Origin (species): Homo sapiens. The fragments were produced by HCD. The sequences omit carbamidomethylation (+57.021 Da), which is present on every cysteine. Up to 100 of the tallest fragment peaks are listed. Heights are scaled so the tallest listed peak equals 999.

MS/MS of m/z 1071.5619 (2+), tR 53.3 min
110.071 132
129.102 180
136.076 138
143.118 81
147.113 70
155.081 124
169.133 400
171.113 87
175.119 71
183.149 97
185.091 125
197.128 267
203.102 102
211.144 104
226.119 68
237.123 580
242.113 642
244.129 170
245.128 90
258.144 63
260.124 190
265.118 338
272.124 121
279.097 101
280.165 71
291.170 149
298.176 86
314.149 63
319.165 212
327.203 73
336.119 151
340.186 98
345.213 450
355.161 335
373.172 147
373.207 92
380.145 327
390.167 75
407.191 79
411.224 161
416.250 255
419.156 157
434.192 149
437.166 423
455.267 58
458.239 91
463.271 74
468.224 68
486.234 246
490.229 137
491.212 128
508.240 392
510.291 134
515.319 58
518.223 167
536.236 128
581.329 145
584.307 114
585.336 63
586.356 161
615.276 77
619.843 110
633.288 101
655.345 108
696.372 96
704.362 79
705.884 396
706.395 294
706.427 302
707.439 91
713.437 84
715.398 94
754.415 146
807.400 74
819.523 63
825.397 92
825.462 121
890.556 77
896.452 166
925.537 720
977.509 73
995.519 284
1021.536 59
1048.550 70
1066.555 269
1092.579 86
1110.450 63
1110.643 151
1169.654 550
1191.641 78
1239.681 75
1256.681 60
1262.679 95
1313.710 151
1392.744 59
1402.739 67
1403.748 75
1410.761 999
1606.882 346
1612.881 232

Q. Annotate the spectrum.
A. 1410.761: y14, 925.537: y9, 242.113: internal PGS, 237.123: a2, 1169.654: y11, 345.213: y3, 437.166: b4, 169.133: internal VP-CO, 705.884: y14²⁺, 508.240: a5, 1606.882: y16, 265.118: b2, 380.145: b3, 197.128: internal VP, 416.250: y4, 486.234: internal PGSPF, 129.102: y1-H2O, 518.223: b5-H2O, 411.224: internal PLEA, 586.356: y6, 419.156: b4-H2O, 1313.710: y13, 336.119: internal YDG, 581.329: internal PLEAVA, 136.076: imm Y, 510.291: internal PLEAV, 536.236: b5, 185.091: internal SP, 155.081: internal PG, 272.124: internal DGV, 584.307: internal PFPLE, 619.843: y12-H2O²⁺, 655.345: internal PFPLEA, 211.144: internal PL, 279.097: internal YD, 633.288: b6, 340.186: internal PLE, 183.149: internal PL-CO, 715.398: y7, 245.128: internal PF, 171.113: internal AV, 143.118: internal AV-CO, 615.276: b6-H2O, 327.203: y3-H2O, 147.113: y1, 585.336: y11²⁺, 1256.681: y12, 1392.744: y14-H2O, 515.319: y5, 455.267: internal PFPL

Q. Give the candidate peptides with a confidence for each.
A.
* TYDGVPVPGSPFPLEAVAPTK | 99%

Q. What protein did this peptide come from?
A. Filamin-A (FLNA, P21333), residues 1046 to 1066.